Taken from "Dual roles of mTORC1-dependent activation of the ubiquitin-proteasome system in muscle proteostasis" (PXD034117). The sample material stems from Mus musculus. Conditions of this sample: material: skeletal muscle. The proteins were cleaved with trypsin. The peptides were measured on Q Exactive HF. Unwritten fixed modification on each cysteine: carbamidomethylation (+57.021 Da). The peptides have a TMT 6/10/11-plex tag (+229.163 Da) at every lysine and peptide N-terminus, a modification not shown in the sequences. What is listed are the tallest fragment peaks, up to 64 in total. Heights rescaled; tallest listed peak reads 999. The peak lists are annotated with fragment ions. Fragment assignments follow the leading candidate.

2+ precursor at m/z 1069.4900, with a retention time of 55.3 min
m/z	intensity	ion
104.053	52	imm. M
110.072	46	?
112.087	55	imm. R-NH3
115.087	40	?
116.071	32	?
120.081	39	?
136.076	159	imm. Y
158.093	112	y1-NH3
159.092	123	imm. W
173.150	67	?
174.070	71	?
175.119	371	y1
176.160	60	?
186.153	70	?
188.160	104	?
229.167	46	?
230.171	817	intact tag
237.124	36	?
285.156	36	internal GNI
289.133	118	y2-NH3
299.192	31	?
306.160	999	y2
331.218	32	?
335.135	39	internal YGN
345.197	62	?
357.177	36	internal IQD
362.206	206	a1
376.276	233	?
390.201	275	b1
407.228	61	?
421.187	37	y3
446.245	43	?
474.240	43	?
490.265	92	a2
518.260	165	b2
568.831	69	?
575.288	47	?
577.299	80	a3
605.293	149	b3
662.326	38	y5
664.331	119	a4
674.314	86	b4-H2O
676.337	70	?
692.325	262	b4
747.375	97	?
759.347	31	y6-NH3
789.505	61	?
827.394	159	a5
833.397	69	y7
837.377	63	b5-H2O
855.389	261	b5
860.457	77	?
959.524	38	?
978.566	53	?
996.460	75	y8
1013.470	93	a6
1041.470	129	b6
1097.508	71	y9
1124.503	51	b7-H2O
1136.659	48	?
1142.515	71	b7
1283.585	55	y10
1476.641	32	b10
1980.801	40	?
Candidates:
#1 CQSSYWTYGNIQDMR - secure
Modified residues: only the fixed ones; Explained intensity: 77%; Cleavages seen: 12 of 14; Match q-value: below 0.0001; Taxon: Mus musculus; Order taken from the database: G9-N10, I11-Q12